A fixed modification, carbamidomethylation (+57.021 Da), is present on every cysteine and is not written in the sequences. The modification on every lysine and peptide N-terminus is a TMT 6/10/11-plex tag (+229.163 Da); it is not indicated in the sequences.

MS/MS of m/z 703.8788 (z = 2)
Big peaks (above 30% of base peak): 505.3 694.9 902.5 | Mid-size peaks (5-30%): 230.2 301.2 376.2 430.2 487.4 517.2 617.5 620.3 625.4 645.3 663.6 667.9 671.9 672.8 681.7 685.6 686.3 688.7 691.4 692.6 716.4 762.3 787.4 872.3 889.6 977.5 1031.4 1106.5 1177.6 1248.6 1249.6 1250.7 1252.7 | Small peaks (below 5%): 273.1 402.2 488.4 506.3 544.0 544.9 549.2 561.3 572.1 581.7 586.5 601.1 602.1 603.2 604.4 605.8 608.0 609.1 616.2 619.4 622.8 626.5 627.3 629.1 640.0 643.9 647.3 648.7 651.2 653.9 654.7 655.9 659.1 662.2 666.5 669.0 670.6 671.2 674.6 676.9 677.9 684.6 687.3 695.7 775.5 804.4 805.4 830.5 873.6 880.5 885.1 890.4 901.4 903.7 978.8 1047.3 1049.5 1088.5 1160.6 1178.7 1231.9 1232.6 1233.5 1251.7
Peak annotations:
m/z 902.5: b7
m/z 505.3: y2
m/z 694.9: p-H2O++
m/z 977.5: y7
m/z 691.4: y4
m/z 716.4: b5
m/z 762.3: y5
m/z 430.2: b2
m/z 1031.4: b8
m/z 376.2: y1
m/z 645.3: b4
m/z 1106.5: y8
m/z 787.4: b6
m/z 517.2: b3
m/z 620.3: y3
m/z 301.2: b1
m/z 692.6: y4 13C
m/z 872.3: y6-H2O
m/z 487.4: y2-H2O
m/z 402.2: a2
m/z 506.3: y2 13C
m/z 273.1: a1
m/z 1088.5: y8-H2O
m/z 627.3: b4-H2O
m/z 488.4: y2-H2O 13C
Top candidate: AESQAADEK
Probability correct: 99%
Calculated monoisotopic mass: 1405.7455 Da
Precursor mass error: -1.7 ppm
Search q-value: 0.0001
Observed mass: 1405.743 Da
Order not shown by the fragments: none

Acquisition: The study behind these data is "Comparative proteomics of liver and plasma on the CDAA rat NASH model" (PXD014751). Biological source: Rattus norvegicus. The sample: strain: Han Wistar (RjHan:WI); time: 12 weeks on diet; diet: CDAA and CSAA animals mixed in one TMT plex. The digesting enzyme was trypsin. Instrument: Orbitrap Fusion Lumos (fragmentation by CID). MS2 resolution: low (0.5 m/z tolerance).